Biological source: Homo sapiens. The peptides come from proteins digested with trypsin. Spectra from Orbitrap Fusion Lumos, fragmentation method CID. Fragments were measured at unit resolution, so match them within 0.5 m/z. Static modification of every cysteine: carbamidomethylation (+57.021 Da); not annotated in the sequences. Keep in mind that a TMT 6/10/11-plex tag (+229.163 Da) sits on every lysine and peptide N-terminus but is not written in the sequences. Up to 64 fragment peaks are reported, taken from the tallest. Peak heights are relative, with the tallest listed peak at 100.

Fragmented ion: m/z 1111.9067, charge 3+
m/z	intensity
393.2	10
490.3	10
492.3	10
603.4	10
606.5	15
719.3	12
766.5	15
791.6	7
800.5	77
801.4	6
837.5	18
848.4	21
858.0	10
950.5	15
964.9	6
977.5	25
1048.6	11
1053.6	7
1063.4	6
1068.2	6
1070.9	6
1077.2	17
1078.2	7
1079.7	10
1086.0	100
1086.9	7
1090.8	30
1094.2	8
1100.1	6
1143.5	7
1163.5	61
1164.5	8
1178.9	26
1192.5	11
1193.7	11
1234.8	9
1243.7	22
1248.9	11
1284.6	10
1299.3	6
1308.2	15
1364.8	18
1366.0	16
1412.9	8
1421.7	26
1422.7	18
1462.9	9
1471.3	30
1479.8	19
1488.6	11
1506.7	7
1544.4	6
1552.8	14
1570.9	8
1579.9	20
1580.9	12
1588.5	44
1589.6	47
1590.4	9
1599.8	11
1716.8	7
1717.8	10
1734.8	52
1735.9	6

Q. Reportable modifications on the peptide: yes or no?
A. No, none.

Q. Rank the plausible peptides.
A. YVNLEEADNQTLDSYRNEIAYLNK, high

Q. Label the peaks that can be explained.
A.
1086.0 → y(16)++
800.5 → y(11)++
1163.5 → b(8)
1734.8 → b(13)
1471.3 → y(23)++
1178.9 → y(18)++
1421.7 → y(22)++
977.5 → b(6)
1243.7 → y(19)++
848.4 → b(5)
1479.8 → b(23)++
837.5 → y(5)
1364.8 → y(21)++
1077.2 → y(16)-H2O++
950.5 → y(6)
1308.2 → y(20)++
766.5 → y(4)
719.3 → b(4)
1599.8 → y(11)
1193.7 → y(8)
1192.5 → b(18)++
1248.9 → b(19)++
1048.6 → b(7)
490.3 → y(2)
603.4 → y(3)
1079.7 → y(7)
492.3 → b(2)
1284.6 → b(20)++
393.2 → b(1)
858.0 → y(12)++
1234.8 → y(19)-H2O++
1164.5 → b(8) isotope
1412.9 → y(22)-H2O++
1143.5 → y(17)++
1506.7 → b(11)
1716.8 → b(13)-H2O
1299.3 → y(20)-H2O++
1070.9 → b(16)++
1735.9 → b(13) isotope
964.9 → y(14)++

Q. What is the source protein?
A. Dual specificity protein kinase TTK (TTK, P33981), residues 554 to 577.

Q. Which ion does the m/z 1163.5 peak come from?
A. The ion b(8) gives the peak at m/z 1163.5; it corresponds to the first 8 residues (YVNLEEAD), charge 1+.